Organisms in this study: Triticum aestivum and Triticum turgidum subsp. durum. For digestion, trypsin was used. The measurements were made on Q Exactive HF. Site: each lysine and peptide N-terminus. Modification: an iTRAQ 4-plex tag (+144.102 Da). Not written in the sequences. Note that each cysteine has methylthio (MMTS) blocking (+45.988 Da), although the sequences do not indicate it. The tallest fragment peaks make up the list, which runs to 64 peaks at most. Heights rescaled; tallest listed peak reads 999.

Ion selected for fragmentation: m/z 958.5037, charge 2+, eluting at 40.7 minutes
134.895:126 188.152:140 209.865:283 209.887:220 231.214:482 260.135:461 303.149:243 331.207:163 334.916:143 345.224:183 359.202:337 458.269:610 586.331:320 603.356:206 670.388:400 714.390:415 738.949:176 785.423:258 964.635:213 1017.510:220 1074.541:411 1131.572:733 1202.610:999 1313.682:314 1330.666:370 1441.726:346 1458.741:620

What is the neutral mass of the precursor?
By the relation M = (m/z − 1.00728) × 2, M is 1914.993 Da.

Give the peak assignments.
345.224 y3 +LGR
670.388 y6 +PVE
1074.541 y10
1131.572 y11 +G
1202.610 y12 +A
1330.666 y13 +Q
1458.741 y14 +Q
260.135 b1 +D
359.202 b2 +V
458.269 b3 +V
586.331 b4 +Q
714.390 b5 +Q
785.423 b6 +A
331.207 a2

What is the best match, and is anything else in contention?
DVVQQAGGPSYPVELGR
Match probability: 0.99

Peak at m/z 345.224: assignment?
For m/z 345.224, the assignment is y3: the last 3 residues (LGR), charge 1+.

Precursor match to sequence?
Against the calculated m/z of 958.5033, the error is +0.4 ppm.